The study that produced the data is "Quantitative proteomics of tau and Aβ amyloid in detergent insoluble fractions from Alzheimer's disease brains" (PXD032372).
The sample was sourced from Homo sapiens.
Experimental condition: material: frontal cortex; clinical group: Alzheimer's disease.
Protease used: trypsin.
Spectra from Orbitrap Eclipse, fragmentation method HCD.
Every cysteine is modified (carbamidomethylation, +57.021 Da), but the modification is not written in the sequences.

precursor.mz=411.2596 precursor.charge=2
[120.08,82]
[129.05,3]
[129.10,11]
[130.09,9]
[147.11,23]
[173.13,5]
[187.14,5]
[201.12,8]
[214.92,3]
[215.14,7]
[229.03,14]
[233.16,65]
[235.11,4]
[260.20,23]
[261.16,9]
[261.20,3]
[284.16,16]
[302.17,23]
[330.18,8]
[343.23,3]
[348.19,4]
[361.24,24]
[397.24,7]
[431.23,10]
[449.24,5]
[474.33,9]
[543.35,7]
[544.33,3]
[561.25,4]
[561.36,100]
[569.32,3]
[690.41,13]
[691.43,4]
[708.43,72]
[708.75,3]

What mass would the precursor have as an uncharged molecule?
Mass (neutral) 820.505 Da, computed as (m/z − 1.00728) × 2.

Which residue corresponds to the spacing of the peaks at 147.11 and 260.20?
Between the peaks lies a gap of 113.09, matching leucine or isoleucine (L/I), for which the residue mass is 113.08.

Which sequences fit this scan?
LFSLTLK
Match probability: 0.98

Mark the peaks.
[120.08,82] [F immonium]
[129.05,3] [n/a]
[129.10,11] [y1-H2O]
[130.09,9] [y1-NH3]
[147.11,23] [y1]
[173.13,5] [int. SL-CO]
[187.14,5] [int. LT-CO]
[201.12,8] [int. SL]
[214.92,3] [n/a]
[215.14,7] [int. LT]
[229.03,14] [n/a]
[233.16,65] [a2]
[235.11,4] [int. FS]
[260.20,23] [y2]
[261.16,9] [b2]
[261.20,3] [n/a]
[284.16,16] [int. SLT-H2O]
[302.17,23] [int. SLT]
[330.18,8] [b3-H2O]
[343.23,3] [y3-H2O]
[348.19,4] [b3]
[361.24,24] [y3]
[397.24,7] [n/a]
[431.23,10] [n/a]
[449.24,5] [n/a]
[474.33,9] [y4]
[543.35,7] [y5-H2O]
[544.33,3] [n/a]
[561.25,4] [n/a]
[561.36,100] [y5]
[569.32,3] [n/a]
[690.41,13] [y6-H2O]
[691.43,4] [n/a]
[708.43,72] [y6]
[708.75,3] [n/a]

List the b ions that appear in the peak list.
b2 and b3.

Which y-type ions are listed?
y1, y2, y3, y4, y5 and y6.